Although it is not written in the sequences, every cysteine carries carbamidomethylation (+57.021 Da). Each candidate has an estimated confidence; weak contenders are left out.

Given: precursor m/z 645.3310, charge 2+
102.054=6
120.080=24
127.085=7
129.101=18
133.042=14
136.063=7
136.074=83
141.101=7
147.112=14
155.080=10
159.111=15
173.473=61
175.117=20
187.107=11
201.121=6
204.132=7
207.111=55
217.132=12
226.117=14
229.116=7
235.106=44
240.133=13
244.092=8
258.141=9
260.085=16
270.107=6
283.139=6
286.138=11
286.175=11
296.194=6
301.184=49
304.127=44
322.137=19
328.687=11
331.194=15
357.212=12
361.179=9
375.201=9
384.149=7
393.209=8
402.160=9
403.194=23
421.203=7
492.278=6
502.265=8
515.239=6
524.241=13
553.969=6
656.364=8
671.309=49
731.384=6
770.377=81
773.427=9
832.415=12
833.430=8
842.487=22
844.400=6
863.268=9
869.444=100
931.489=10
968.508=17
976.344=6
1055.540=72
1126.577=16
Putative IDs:
#1 YASVVVFYGER, 99%
Formula: C61H88N14O17
Monoisotopic mass: 1288.6452 Da
Precursor mass error: +1.8 ppm
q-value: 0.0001
Order not shown by the fragments: G9-E10
Peak annotations:
175.117	y1
361.179	y3
524.241	y4
671.309	y5
770.377	y6
869.444	y7
968.508	y8
1055.540	y9
1126.577	y10
235.106	b2
322.137	b3
421.203	b4
304.127	b3-H2O
403.194	b4-H2O
502.265	b5-H2O
207.111	a2
393.209	a4
159.111	int SV-CO
187.107	int SV
240.133	int ASV-H2O
258.141	int ASV
286.175	int SVV
357.212	int ASVV
102.054	imm. E
120.080	imm. F
136.074	imm. Y

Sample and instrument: organism=Labeo rohita. Sample details: material: intestine tissue; treatment: vehicle (PBS injection); time: 48 hours post infection. Proteolytic enzyme: trypsin. Recorded with HCD fragmentation (instrument: Orbitrap Fusion).